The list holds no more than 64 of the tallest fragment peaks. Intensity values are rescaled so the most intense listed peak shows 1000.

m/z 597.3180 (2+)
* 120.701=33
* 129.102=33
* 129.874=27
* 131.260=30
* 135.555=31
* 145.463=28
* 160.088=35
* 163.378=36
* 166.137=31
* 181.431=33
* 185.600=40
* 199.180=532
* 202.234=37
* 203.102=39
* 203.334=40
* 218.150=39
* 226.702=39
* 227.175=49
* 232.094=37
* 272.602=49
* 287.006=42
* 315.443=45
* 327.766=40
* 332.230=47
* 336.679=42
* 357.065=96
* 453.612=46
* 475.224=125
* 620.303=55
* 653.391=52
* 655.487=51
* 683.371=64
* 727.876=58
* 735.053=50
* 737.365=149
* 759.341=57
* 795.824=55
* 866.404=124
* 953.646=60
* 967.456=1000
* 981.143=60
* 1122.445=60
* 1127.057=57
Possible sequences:
1. LITESSESLSK, probability 0.90
PTMs: none
Formula: C50H88N12O21
Monoisotopic mass: 1192.6187 Da
Mass error: +2.3 ppm
Share of listed intensity explained: 55%
Bonds covered: 3 of 10
Residues the ladder does not order: S5-K11
Ion assignments:
y1-H2O	129.10
a2	199.18
b2	227.18
y9-H2O 2+	475.22
y7	737.37
y8	866.40
y9	967.46

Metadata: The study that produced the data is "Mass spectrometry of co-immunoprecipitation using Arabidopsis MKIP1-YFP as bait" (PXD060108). Sample organism: Arabidopsis thaliana. Conditions of this sample: strain: Col-0; extract: anti-YFP co-immunoprecipitate. Digest: trypsin. What were the spectra measured on? Q Exactive. Charge deconvolution was applied to those fragments whose charge was readable.